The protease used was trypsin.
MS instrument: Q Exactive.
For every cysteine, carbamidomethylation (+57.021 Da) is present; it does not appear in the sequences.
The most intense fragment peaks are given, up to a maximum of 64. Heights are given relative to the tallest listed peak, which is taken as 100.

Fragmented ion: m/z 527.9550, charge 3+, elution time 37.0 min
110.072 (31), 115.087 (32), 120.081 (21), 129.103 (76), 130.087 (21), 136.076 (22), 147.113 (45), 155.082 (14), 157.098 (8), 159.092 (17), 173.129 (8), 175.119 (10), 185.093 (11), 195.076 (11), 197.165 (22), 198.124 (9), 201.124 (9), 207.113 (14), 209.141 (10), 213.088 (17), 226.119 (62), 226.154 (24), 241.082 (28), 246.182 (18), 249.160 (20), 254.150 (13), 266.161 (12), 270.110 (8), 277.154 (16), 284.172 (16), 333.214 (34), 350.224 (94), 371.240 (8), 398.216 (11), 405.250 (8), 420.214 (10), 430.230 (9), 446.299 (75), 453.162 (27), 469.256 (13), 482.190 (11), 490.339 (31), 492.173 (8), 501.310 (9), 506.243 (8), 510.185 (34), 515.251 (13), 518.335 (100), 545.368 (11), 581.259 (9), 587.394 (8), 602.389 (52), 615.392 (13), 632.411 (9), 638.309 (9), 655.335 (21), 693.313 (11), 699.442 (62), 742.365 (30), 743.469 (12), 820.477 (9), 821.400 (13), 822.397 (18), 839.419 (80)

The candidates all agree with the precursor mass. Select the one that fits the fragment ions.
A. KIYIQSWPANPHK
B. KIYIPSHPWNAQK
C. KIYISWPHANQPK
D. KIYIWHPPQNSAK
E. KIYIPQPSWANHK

E

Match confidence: 99%
Fragment matches: b4 at 518.34 | y7 at 839.42 | y1-H2O at 129.10 | y1 at 147.11 | a4 at 490.34 | Imm-H at 110.07 | y6 at 742.37 | Imm-Y at 136.08 | y1-NH3 at 130.09 | y5 at 655.34 | y7-NH3 at 822.40 | Imm-W at 159.09 | y2 at 284.17 | b5 at 615.39 | y7-H2O at 821.40 | y4 at 469.26 | y2-H2O at 266.16 | y3 at 398.22 | internal PSWANH at 693.31 | y7²⁺ at 420.21 | b4-NH3 at 501.31 | y5-NH3 at 638.31 | a5 at 587.39 | b3 at 405.25